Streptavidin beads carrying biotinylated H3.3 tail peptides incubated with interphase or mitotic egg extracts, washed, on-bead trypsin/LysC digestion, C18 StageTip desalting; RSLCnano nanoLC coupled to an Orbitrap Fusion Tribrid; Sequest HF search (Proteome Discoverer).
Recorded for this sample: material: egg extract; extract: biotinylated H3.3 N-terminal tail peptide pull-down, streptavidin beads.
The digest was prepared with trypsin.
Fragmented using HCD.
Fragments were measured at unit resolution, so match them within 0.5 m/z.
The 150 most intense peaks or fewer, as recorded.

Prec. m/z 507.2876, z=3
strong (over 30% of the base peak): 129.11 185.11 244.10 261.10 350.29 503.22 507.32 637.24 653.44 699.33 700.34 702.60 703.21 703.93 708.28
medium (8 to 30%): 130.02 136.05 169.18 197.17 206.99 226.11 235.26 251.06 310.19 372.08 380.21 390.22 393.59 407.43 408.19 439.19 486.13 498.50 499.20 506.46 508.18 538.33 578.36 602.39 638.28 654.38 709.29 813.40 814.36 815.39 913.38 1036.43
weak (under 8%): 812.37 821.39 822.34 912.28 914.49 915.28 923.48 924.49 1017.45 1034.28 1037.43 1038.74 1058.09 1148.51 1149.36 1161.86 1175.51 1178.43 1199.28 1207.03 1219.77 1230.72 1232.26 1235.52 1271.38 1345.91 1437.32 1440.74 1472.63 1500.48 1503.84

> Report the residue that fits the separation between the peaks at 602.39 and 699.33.
With a residue mass of 97.05, proline (P) matches the gap of 96.94.

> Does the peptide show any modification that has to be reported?
Negative.

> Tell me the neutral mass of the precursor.
In daltons, 1518.841, from (m/z − 1.00728) × 3.

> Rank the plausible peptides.
LHEGTVALPVLENK [0.99]

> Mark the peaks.
699.33: y6, 129.11: y1-H2O, 708.28: b7, 350.29: y6^2+, 503.22: y4, 637.24: b6, 703.93: y13^2+, 700.34: y6 isotope, 244.10: y2-NH3, 261.10: y2, 709.29: b7 isotope, 602.39: y5, 538.33: b5, 380.21: b3, 251.06: b2, 486.13: y4-NH3, 372.08: y3-H2O, 390.22: y3, 821.39: b8, 812.37: y7, 1017.45: b10